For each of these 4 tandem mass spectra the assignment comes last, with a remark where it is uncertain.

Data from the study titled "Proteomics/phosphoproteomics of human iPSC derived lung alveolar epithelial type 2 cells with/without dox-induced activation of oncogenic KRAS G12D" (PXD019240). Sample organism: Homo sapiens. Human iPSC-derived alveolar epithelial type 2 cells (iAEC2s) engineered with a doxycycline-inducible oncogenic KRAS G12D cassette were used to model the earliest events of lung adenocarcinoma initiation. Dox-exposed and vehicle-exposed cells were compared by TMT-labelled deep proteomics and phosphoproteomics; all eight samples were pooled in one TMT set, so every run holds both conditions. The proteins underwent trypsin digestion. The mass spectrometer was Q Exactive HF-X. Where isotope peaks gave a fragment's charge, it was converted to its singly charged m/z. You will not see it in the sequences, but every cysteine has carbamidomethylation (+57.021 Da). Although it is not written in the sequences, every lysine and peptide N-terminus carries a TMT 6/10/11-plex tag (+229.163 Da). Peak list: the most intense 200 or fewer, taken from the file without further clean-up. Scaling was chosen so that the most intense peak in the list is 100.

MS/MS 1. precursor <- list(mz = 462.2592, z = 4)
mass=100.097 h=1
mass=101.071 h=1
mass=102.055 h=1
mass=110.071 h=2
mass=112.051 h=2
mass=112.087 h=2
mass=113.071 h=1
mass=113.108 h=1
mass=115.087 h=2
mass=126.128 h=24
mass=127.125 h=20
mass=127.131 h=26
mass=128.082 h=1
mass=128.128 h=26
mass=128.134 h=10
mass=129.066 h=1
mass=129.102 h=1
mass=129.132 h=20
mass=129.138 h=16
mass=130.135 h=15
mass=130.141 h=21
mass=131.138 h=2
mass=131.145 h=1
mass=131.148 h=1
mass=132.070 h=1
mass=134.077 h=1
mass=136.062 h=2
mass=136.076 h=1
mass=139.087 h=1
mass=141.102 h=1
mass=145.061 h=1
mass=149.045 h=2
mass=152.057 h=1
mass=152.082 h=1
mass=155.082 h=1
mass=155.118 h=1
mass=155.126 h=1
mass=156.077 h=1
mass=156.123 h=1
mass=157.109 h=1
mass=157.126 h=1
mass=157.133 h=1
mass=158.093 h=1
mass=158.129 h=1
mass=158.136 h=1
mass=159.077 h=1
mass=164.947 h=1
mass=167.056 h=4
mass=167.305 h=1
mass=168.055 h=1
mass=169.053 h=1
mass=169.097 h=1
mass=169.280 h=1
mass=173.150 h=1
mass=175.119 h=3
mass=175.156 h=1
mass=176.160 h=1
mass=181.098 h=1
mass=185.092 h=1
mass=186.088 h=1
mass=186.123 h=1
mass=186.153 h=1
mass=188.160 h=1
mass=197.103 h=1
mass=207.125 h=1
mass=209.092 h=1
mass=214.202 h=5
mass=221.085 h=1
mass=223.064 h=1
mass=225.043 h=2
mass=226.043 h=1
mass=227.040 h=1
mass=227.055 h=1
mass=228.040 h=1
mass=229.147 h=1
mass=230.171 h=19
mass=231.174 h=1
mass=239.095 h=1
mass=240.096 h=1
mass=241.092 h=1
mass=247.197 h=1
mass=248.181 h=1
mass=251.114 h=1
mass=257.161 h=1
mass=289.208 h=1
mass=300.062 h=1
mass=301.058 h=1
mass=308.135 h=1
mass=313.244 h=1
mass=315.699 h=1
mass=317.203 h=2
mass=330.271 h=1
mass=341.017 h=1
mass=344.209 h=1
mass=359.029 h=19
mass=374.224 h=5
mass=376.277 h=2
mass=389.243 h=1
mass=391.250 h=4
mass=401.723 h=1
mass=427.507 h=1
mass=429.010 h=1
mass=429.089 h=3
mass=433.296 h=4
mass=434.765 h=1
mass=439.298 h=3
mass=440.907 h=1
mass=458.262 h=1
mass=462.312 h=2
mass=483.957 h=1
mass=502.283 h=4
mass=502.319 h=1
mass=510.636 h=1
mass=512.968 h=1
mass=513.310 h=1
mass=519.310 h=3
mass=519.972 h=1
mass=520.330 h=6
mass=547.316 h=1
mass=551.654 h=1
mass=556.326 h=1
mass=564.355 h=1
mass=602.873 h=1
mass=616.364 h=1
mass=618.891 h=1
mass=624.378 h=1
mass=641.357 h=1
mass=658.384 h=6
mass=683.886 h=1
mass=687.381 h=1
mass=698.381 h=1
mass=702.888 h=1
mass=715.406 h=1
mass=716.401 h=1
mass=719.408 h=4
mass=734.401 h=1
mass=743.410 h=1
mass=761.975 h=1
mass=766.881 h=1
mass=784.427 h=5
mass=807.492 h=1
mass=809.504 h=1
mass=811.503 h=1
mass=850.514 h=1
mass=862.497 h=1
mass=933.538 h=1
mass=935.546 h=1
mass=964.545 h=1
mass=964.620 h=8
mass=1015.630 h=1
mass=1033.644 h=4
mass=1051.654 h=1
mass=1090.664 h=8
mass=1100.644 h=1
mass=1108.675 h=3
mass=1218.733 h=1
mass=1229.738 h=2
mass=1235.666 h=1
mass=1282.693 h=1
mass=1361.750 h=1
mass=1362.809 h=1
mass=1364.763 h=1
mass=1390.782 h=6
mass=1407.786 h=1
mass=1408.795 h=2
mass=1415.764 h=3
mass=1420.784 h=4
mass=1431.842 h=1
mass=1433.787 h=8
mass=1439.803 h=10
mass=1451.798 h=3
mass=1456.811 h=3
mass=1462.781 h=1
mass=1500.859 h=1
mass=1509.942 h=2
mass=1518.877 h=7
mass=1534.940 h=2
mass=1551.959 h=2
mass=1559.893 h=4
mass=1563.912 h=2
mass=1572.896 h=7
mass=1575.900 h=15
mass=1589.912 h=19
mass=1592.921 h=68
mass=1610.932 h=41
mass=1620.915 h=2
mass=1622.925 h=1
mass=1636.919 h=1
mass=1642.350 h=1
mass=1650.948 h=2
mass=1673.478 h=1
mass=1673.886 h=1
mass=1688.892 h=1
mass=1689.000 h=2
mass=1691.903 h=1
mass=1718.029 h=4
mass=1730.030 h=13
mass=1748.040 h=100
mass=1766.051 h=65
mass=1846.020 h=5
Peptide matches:
1) SGQRGS(ph)SKSGK [85%]
2) SGQRGSS(ph)KSGK [5%]
The doubt is over which residue is modified.
Fragment annotation (first sequence):
128.128 → reporter
127.131 → reporter
126.128 → reporter
130.141 → reporter
127.125 → reporter
129.132 → reporter
230.171 → tag ion
129.138 → reporter
130.135 → reporter
128.134 → reporter
964.620 → y_5
1090.664 → y_7-H3PO4
520.330 → y_3
658.384 → b_4
374.224 → b_2
784.427 → b_6-H3PO4
1846.020 → precursor
1033.644 → y_6-H3PO4
502.283 → b_3
433.296 → y_2
439.298 → y_4²⁺
376.277 → y_1
112.087 → Imm-R-NH3
317.203 → b_1
131.138 → reporter
231.174 → tag ion M+1
131.145 → reporter
715.406 → b_5
1431.842 → y_10-H3PO4
289.208 → a_1
101.071 → Imm-Q
502.319 → y_3-H2O
698.381 → b_5-NH3
641.357 → b_4-NH3
131.148 → reporter

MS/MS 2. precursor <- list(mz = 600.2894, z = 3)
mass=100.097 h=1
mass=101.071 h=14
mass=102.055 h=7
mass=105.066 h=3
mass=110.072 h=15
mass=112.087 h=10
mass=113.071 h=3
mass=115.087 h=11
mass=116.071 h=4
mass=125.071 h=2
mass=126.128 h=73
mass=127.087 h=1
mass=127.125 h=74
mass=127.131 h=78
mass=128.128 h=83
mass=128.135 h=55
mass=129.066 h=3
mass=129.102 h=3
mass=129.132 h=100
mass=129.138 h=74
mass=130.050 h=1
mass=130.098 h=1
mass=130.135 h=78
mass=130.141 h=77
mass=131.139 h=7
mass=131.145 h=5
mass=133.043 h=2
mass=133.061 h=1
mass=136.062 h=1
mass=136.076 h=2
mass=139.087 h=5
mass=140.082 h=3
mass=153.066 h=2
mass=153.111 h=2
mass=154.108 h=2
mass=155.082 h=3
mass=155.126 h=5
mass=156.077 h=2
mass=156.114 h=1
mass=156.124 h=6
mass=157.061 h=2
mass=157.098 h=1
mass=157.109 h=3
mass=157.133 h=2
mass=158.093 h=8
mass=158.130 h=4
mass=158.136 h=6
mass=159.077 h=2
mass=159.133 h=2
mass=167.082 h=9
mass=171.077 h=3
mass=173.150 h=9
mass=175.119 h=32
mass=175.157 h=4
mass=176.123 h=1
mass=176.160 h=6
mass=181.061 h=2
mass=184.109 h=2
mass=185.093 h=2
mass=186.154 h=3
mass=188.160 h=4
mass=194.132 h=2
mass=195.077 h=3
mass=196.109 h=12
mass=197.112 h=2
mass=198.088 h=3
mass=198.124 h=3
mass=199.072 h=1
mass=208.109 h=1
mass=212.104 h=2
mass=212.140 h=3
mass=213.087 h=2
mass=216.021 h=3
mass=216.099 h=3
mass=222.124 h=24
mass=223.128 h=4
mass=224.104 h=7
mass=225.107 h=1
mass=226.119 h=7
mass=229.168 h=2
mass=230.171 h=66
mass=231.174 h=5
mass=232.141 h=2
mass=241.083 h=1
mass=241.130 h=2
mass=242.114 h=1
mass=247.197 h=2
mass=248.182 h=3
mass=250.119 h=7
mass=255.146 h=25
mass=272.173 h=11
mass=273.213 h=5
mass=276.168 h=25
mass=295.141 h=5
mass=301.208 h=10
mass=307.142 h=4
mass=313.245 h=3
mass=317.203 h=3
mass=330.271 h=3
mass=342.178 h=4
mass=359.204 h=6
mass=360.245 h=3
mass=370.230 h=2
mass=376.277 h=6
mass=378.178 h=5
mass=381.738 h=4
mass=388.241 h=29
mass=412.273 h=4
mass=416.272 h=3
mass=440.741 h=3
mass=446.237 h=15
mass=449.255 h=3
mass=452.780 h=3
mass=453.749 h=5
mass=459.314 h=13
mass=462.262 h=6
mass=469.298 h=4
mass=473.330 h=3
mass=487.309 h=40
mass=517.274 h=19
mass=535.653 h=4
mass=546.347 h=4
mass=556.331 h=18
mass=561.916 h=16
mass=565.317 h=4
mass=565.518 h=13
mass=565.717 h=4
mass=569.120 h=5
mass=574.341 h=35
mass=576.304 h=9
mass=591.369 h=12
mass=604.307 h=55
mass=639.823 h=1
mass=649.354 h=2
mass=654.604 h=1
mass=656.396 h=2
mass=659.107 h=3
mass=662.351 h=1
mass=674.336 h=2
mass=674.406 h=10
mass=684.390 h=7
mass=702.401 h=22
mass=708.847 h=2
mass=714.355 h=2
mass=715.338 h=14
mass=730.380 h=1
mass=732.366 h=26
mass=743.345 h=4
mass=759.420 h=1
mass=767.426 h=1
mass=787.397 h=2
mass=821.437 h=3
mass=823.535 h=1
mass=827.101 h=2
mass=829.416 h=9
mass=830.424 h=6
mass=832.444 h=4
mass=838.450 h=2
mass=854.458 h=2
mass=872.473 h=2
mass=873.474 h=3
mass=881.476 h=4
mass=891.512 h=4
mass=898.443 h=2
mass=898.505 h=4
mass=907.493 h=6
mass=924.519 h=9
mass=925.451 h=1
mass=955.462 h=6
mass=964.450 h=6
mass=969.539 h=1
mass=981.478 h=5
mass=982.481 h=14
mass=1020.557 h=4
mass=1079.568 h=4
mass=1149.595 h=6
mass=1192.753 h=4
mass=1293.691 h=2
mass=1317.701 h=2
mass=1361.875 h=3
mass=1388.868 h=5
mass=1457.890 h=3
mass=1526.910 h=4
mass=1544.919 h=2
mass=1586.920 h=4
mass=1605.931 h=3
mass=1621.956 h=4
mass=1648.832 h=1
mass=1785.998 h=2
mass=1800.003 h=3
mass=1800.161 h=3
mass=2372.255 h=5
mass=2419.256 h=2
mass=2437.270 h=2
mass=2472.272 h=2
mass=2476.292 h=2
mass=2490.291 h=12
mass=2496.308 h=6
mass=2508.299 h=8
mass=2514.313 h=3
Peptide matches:
1) ASVSQTS(ph)PQSASSPR [90%]
2) ASVSQT(ph)SPQSASSPR [10%]
The doubt is over which residue is modified.
Fragment annotation (first sequence):
129.132 → reporter
128.128 → reporter
130.135 → reporter
127.131 → reporter
130.141 → reporter
127.125 → reporter
129.138 → reporter
126.128 → reporter
230.171 → tag ion
128.135 → reporter
604.307 → y_6
487.309 → b_3
574.341 → b_4
175.119 → y_1
388.241 → b_2
732.366 → y_7
255.146 → y_2-NH3
702.401 → b_5
517.274 → y_5
556.331 → b_4-H2O
446.237 → y_4
101.071 → Imm-Q
715.338 → y_7-NH3
459.314 → a_3
272.173 → y_2
301.208 → b_1
674.406 → a_5
112.087 → Imm-R-NH3
829.416 → y_8
167.082 → internal SP-H2O
158.093 → y_1-NH3
226.119 → internal PQ
684.390 → b_5-H2O
131.139 → reporter
359.204 → y_3
830.424 → y_8 M+1
273.213 → a_1
131.145 → reporter
231.174 → tag ion M+1
469.298 → b_3-H2O
546.347 → a_4
342.178 → y_3-NH3
157.109 → y_1-H2O
360.245 → a_2
198.088 → internal SQ-H2O
216.099 → internal SQ
198.124 → internal PQ-CO
872.473 → b_7-H3PO4
370.230 → b_2-H2O
185.093 → internal SP
159.077 → internal SA
714.355 → y_7-H2O
898.443 → y_9-H3PO4
157.098 → internal SP-CO
176.123 → y_1 M+1

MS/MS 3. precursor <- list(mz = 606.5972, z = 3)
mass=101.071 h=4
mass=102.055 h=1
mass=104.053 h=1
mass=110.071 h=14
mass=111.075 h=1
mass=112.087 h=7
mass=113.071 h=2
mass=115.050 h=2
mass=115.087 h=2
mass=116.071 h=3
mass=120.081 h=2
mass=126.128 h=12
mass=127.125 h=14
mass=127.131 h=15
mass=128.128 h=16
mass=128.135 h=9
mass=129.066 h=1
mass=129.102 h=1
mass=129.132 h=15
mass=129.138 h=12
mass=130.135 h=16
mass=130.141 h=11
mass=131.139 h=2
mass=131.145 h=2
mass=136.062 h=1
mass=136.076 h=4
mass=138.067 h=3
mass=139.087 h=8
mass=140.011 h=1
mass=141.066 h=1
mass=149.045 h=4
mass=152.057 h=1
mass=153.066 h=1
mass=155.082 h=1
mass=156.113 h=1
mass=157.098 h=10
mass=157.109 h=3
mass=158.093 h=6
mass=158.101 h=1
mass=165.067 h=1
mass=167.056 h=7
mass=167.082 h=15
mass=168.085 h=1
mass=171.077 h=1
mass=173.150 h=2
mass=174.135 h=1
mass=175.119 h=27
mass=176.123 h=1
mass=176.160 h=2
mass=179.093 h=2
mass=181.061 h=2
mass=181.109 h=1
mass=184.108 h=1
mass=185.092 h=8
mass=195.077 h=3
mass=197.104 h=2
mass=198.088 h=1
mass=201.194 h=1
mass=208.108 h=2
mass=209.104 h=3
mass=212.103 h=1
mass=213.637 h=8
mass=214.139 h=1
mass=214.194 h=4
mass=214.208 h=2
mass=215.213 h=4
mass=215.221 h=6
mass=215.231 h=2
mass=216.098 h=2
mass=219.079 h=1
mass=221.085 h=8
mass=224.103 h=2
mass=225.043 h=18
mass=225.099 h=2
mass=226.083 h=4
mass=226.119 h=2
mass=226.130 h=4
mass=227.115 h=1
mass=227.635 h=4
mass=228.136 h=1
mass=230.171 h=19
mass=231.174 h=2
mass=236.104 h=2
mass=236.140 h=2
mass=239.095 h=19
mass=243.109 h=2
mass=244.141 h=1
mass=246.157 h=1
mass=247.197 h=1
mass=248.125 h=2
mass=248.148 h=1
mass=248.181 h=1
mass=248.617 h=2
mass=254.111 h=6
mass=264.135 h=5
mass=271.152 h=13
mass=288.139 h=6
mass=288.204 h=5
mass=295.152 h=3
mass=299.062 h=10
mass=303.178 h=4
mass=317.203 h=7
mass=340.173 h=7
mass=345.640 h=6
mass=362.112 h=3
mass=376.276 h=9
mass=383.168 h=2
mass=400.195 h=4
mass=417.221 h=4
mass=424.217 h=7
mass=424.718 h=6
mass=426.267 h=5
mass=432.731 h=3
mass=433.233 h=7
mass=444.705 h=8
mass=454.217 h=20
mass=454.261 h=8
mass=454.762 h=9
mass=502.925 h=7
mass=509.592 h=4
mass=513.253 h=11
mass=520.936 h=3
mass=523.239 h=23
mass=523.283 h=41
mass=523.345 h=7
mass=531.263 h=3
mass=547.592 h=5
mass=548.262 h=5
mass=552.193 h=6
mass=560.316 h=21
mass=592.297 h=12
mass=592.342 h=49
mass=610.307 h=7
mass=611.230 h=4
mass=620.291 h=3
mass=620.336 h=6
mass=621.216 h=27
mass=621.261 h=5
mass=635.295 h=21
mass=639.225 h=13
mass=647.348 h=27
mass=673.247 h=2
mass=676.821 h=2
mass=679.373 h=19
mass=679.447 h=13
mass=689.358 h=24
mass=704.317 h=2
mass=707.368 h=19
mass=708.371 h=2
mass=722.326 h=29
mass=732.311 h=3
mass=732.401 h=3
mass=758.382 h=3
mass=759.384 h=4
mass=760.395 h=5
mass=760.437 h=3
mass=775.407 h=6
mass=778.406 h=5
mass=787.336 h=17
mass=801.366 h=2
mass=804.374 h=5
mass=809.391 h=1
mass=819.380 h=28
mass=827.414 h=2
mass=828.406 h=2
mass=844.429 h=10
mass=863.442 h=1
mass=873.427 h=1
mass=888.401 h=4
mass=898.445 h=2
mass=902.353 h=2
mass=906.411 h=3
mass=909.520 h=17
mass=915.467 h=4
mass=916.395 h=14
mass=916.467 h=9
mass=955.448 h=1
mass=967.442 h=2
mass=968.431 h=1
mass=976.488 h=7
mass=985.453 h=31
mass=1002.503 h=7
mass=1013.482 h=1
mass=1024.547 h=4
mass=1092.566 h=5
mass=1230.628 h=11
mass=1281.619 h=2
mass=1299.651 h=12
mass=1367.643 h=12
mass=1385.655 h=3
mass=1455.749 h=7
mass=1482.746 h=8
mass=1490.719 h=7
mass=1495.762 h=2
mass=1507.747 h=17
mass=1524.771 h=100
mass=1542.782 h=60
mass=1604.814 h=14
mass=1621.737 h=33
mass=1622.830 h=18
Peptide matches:
1) SHS(ph)PSAS(ph)QSGSQLR [98%]
Fragment annotation:
523.283 → b_3-H3PO4
647.348 → y_6
175.119 → y_1
560.316 → y_5
707.368 → b_5-H3PO4
230.171 → tag ion
787.336 → b_5-H2O
130.135 → reporter
128.128 → reporter
129.132 → reporter
127.131 → reporter
127.125 → reporter
110.071 → Imm-H
129.138 → reporter
126.128 → reporter
130.141 → reporter
844.429 → y_8-H3PO4
128.135 → reporter
454.261 → b_2
112.087 → Imm-R-NH3
1002.503 → y_10-H3PO4
317.203 → b_1
620.336 → b_4-H3PO4
158.093 → y_1-NH3
775.407 → y_7
621.261 → b_3
778.406 → b_6-H3PO4
426.267 → a_2
288.204 → y_2
915.467 → y_9-H3PO4
101.071 → Imm-Q
227.635 → b_2²⁺
157.109 → y_1-H2O
758.382 → y_7-NH3
708.371 → b_5-H3PO4 M+1
131.139 → reporter
231.174 → tag ion M+1
131.145 → reporter
176.123 → y_1 M+1
228.136 → b_2²⁺ M+1
111.075 → Imm-H M+1

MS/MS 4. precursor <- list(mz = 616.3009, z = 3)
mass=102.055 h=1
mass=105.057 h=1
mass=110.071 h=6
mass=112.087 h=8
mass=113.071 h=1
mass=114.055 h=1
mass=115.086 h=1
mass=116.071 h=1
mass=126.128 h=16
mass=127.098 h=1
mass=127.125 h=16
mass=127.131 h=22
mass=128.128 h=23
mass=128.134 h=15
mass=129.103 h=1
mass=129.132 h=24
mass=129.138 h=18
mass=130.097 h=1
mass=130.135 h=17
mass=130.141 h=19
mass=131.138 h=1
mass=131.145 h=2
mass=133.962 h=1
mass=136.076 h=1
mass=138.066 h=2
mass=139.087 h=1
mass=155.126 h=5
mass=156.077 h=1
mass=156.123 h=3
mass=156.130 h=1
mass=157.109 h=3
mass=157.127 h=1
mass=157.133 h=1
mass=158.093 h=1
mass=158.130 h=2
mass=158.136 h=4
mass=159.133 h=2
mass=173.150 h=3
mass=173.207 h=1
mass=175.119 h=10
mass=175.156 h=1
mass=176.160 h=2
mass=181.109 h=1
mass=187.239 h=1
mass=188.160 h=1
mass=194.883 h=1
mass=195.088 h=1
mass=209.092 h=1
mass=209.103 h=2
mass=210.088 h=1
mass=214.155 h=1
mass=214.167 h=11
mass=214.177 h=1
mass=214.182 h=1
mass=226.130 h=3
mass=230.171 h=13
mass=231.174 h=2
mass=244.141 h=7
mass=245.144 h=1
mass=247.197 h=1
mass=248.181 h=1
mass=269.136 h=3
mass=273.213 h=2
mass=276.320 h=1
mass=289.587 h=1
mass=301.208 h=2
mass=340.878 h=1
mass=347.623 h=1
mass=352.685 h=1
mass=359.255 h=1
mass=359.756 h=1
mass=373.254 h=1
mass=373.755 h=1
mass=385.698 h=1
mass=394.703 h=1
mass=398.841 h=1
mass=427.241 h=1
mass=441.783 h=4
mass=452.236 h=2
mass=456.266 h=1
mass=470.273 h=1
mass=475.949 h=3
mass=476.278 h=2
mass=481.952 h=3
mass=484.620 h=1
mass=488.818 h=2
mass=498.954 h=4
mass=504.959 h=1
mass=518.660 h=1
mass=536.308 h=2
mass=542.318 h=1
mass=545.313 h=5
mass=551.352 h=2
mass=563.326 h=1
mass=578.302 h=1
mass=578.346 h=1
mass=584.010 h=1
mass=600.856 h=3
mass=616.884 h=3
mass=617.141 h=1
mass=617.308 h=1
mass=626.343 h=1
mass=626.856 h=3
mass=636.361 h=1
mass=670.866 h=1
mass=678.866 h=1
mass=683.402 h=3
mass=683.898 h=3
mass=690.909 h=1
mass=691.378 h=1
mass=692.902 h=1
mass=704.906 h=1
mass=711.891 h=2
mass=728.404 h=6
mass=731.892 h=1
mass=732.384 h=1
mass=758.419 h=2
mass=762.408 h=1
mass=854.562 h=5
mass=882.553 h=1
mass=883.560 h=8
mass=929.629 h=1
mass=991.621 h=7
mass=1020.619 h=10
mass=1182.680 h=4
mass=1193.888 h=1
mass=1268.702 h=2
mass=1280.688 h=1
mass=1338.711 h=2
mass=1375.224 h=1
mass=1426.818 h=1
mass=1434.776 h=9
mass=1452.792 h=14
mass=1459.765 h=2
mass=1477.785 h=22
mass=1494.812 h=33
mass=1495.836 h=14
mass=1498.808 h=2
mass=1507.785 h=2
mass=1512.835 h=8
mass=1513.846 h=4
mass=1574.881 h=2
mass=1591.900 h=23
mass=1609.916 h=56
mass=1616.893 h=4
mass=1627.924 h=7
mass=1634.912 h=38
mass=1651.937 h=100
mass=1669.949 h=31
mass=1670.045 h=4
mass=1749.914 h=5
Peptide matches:
1) ASKHHYS(ph)RS(ph)R [70%]
2) ASKHHY(ph)SRS(ph)R [20%]
3) another sequence or form [10%]
The doubt is over which residue is modified.
Fragment annotation (first sequence):
129.132 → reporter
128.128 → reporter
127.131 → reporter
130.141 → reporter
129.138 → reporter
130.135 → reporter
126.128 → reporter
127.125 → reporter
128.134 → reporter
230.171 → tag ion
175.119 → y_1
112.087 → Imm-R-NH3
244.141 → y_2-H3PO4
110.071 → Imm-H
854.562 → a_4
441.783 → b_4²⁺
1182.680 → b_6
157.109 → y_1-H2O
301.208 → b_1
231.174 → tag ion M+1
273.213 → a_1
131.145 → reporter
131.138 → reporter
373.254 → b_3²⁺
245.144 → y_2-H3PO4 M+1
882.553 → b_4
136.076 → Imm-Y
158.093 → y_1-NH3